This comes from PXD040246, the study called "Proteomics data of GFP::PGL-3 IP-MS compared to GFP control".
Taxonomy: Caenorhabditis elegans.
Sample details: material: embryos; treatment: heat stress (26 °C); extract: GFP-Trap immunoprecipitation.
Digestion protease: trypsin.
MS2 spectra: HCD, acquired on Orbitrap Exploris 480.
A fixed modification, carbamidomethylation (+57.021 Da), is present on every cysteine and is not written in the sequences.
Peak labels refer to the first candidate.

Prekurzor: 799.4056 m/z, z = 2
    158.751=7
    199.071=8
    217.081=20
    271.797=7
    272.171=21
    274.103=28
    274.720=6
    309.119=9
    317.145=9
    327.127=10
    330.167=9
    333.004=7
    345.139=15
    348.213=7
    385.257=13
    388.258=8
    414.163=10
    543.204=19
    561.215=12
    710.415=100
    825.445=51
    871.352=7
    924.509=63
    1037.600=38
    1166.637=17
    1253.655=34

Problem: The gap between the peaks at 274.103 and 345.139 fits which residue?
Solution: The residue matching the gap of 71.036 is alanine (A), residue mass 71.037.

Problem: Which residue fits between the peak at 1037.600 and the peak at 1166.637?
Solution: A residue mass of 129.043, that of glutamate (E), matches the observed gap of 129.037.

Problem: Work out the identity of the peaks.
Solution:
272.171 → y(2)
385.257 → y(3)
710.415 → y(6)
825.445 → y(7)
924.509 → y(8)
1037.600 → y(9)
1166.637 → y(10)
1253.655 → y(11)
217.081 → b(2)
274.103 → b(3)
345.139 → b(4)
561.215 → b(6)
199.071 → b(2)-H2O
327.127 → b(4)-H2O
414.163 → b(5)-H2O
543.204 → b(6)-H2O
317.145 → a(4)
330.167 → int. SEI

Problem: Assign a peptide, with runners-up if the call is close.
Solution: SEGASEIVDPVEIPR (99%)

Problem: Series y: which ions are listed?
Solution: y2, y3, y6, y7, y8, y9, y10 and y11.

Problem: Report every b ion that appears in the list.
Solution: b2, b3, b4 and b6.

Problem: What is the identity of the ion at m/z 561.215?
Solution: m/z 561.215 is b(6): the first 6 residues (SEGASE), charge 1+.

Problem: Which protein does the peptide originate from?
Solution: C2H2-type domain-containing protein (CELE_Y79H2A.3, Q9U1R8), residues 1138 to 1152.